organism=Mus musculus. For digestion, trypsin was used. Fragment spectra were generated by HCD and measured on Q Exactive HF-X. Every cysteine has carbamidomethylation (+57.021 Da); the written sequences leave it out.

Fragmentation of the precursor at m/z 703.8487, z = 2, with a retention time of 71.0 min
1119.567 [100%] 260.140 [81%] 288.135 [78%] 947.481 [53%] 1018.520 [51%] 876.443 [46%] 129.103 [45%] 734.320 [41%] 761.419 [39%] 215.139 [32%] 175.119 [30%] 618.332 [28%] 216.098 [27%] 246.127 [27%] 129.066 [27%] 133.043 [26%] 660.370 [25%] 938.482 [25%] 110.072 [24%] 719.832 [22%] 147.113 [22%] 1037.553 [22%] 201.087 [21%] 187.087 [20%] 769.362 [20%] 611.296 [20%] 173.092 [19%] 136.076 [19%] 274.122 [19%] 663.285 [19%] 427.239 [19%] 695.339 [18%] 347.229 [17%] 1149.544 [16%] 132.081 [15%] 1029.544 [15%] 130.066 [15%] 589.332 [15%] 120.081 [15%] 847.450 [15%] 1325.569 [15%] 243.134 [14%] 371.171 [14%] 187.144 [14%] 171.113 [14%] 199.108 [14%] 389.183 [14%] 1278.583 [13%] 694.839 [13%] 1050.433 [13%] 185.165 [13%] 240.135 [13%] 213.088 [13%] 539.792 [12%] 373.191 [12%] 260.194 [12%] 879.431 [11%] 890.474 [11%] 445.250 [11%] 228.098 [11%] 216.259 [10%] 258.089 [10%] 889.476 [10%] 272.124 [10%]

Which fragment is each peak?
m/z 175.119: y1 +R
m/z 589.332: y5
m/z 660.370: y6 +A
m/z 761.419: y7 +T
m/z 876.443: y8 +D
m/z 947.481: y9 +A
m/z 1018.520: y10 +A
m/z 1119.567: y11 +T
m/z 288.135: b2 +TW
m/z 389.183: b3 +T
m/z 371.171: b3-H2O
m/z 260.140: a2
m/z 694.839: precursor-H2O^2
m/z 695.339: precursor-NH3^2
m/z 272.124: internal AAE

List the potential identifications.
- TWTAADTAAEITR: 99%